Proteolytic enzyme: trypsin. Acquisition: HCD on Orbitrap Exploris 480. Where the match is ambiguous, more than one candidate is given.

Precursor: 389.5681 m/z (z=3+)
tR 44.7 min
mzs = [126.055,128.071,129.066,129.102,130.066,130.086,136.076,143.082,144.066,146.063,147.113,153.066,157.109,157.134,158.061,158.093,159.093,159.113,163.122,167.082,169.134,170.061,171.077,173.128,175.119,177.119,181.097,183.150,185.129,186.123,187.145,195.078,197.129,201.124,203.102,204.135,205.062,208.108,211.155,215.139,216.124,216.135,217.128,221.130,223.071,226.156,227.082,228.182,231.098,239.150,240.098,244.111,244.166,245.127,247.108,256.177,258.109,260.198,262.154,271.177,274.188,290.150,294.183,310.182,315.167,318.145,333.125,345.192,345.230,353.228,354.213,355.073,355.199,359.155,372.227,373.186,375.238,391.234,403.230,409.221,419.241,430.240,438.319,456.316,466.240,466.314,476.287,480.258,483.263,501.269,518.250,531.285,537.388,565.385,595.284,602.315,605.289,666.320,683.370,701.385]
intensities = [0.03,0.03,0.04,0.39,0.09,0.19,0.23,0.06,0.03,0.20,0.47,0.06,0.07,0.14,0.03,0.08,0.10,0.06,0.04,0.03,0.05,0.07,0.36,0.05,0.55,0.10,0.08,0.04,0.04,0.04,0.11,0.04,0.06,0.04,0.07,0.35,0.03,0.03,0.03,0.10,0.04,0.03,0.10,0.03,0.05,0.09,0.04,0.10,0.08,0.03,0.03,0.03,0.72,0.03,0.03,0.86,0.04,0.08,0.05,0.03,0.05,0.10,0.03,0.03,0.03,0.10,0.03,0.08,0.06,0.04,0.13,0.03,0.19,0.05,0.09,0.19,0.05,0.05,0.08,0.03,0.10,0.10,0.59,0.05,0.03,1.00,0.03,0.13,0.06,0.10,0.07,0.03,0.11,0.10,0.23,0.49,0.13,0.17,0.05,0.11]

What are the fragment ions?
129.10 [y(1)-H2O], 130.09 [y(1)-NH3], 147.11 [y(1)], 177.12 [b(3)++], 226.16 [y(2)-H2O], 228.18 [a(2)], 239.15 [b(2)-NH3], 244.17 [y(2)], 256.18 [b(2)], 274.19 [b(5)-H2O++], 353.23 [b(3)], 354.21 [y(3)-H2O], 355.20 [y(3)-NH3], 359.16 [int TEQ], 372.23 [y(3)], 438.32 [a(4)], 466.31 [b(4)], 483.26 [y(4)-H2O], 501.27 [y(4)], 537.39 [a(5)], 565.39 [b(5)], 602.32 [y(5)], 683.37 [y(6)-H2O], 701.39 [y(6)]

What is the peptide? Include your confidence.
RVPLVTEQPK (99%)
Another precursor seems to contribute: LADAFSR [z=2] - 175.12 [y(1)], 185.13 [b(2)], 409.22 [y(3)], 480.26 [y(4)], 595.28 [y(5)], 666.32 [y(6)]